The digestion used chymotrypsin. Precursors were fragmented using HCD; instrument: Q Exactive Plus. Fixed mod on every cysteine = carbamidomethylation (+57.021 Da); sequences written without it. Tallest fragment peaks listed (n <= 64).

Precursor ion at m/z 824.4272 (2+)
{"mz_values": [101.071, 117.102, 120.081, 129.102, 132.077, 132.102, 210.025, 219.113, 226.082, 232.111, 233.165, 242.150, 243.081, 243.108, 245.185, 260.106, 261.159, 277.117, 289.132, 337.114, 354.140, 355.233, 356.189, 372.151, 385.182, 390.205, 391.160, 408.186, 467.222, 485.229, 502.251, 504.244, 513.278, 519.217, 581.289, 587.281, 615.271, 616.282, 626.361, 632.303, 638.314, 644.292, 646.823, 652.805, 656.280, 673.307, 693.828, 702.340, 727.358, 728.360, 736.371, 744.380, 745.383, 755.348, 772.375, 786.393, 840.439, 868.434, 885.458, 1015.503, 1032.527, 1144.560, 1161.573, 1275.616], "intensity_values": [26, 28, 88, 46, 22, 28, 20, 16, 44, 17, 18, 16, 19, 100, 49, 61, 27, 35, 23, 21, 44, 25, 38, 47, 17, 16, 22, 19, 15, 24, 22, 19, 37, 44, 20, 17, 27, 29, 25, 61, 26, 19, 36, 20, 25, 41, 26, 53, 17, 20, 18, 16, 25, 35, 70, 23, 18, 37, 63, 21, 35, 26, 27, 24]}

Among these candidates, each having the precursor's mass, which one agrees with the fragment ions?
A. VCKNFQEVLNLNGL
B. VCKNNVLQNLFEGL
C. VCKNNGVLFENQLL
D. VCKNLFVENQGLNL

It's C: VCKNNGVLFENQLL. Looking at matched b and y ions, we get 3 for A, 4 for B, 13 for C and 3 for D.

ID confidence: near certain
Ion assignments:
  132.102 y1
  245.185 y2
  260.106 b2
  616.282 b5
  673.307 b6
  772.375 b7
  885.458 b8
  1032.527 b9
  1161.573 b10
  581.289 b10(2+)
  1275.616 b11
  638.314 b11(2+)
  702.340 b12(2+)
  355.233 y3-H2O
  745.383 y6-H2O
  656.280 b6-NH3
  755.348 b7-NH3
  868.434 b8-NH3
  1015.503 b9-NH3
  693.828 b12-NH3(2+)
  232.111 a2
  744.380 a7
  233.165 internal LF-CO
  242.150 internal QL
  243.108 internal NQ
  261.159 internal LF
  277.117 internal FE
  289.132 internal CK
  354.140 internal ENQ-H2O
  356.189 internal NQL
  372.151 internal ENQ
  385.182 internal NNGV
  391.160 internal FEN
  504.244 internal LFEN
  519.217 internal FENQ
  101.071 imm(Q)
  120.081 imm(F)